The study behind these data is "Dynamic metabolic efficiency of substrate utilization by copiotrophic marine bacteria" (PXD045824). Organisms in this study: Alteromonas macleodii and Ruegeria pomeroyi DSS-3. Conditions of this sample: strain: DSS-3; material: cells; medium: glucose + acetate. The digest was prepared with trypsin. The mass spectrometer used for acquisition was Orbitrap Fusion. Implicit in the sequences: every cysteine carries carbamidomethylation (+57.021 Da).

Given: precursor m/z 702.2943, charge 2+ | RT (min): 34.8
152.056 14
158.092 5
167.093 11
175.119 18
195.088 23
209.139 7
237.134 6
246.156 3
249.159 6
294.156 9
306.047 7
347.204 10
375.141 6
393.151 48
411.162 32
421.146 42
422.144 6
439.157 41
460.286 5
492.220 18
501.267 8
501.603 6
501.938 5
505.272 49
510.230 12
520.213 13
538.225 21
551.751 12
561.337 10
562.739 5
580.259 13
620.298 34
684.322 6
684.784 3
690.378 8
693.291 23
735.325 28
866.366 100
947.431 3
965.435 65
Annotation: 175.119 y(1), 246.156 y(2), 347.204 y(3), 505.272 y(5), 620.298 y(6), 735.325 y(7), 866.366 y(8), 965.435 y(9), 551.751 y(10)(2+), 580.259 y(11)(2+), 439.157 b(4), 538.225 b(5), 158.092 y(1)-NH3, 947.431 y(9)-H2O, 421.146 b(4)-H2O, 520.213 b(5)-H2O, 411.162 a(4), 510.230 a(5), 693.291 p-H2O(2+), 167.093 internal GH-CO, 195.088 internal GH, 209.139 internal HV-CO, 237.134 internal HV, 294.156 internal GHV
Call: EDGHVMDDGTTAR
Match probability: 99%
Modified residues: none
Theoretical neutral mass: 1402.5783 Da
Precursor error: -3.0 ppm
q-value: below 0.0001
Source protein: Sarcosine oxidase, alpha subunit family (SPO1746, Q5LSM1)
Position in protein: 685-697
Organism: Ruegeria pomeroyi
Measured neutral mass: 1402.574 Da